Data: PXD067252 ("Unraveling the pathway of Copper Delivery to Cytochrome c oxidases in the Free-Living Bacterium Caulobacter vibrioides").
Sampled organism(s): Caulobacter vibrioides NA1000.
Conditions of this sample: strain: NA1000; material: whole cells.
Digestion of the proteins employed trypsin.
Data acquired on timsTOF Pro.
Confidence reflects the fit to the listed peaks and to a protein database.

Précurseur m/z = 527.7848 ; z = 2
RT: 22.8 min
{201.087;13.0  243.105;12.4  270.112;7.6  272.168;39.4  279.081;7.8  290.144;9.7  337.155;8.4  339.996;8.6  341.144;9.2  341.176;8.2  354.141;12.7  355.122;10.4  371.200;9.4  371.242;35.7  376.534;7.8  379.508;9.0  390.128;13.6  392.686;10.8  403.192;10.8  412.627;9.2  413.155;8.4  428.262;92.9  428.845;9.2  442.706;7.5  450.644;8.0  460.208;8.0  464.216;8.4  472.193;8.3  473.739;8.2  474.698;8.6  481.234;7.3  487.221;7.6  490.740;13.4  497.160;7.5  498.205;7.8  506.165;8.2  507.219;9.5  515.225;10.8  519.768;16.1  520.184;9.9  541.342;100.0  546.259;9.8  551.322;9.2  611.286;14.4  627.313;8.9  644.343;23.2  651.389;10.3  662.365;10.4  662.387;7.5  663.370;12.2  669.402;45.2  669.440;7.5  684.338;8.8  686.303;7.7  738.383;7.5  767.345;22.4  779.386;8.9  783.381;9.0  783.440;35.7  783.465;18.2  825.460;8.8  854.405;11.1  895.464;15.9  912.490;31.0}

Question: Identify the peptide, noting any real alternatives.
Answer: AAENQLGVPR
Probability correct: 0.99
Alternative assignments: none found

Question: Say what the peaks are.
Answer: 201.087 is internal AE | 272.168 is y2 | 371.242 is y3 | 428.262 is y4 | 541.342 is y5 | 627.313 is b6 | 669.402 is y6 | 684.338 is b7 | 783.440 is y7 | 895.464 is y8-NH3 | 912.490 is y8

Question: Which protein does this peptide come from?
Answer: Sensory/regulatory protein RpfC (CCNA_02945, A0A0H3CBU6), residues 170 to 179.

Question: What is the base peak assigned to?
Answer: It is y5 at m/z 541.342: the last 5 residues (LGVPR), charge 1+.

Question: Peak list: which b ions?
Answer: b6 and b7.

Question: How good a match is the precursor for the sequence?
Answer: Using the theoretical m/z of 527.7856, one obtains an error of -1.6 ppm.